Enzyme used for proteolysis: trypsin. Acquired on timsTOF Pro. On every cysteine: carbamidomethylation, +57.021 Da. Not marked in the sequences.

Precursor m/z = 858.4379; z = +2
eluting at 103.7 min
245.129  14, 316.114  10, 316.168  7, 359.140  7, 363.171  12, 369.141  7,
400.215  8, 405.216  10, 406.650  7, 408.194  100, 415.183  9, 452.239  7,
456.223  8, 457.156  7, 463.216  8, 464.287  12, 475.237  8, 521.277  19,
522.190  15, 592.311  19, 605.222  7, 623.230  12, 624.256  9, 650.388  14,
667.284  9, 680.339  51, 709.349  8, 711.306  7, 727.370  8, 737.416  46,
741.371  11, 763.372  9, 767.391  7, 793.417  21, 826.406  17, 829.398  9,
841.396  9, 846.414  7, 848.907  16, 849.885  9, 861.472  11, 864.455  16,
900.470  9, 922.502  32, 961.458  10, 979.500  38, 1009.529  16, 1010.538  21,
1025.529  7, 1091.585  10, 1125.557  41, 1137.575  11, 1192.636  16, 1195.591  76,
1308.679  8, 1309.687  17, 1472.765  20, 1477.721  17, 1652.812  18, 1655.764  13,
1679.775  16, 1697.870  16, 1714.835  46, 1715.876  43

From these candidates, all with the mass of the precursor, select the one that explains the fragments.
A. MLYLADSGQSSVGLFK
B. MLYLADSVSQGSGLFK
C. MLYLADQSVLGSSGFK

Option A. Matched b and y ions by option: 11 for A, 9 for B and 7 for C.

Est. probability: 0.99
Peak labels:
408.194	b3
1195.591	y12
737.416	y7
922.502	y9
592.311	b5
521.277	b4
1009.529	y10
650.388	y6
245.129	b2
464.287	y4
463.216	internal-YLAD
727.370	y14-H2O++
1308.679	y13
Likely also present: M[+15.9949]ASSETINAIWAEFK, 2+, precursor 857.41. Ions: b6 623.230, y5 680.339, y6 793.417, y7 864.455, y9 1091.585, y10 1192.636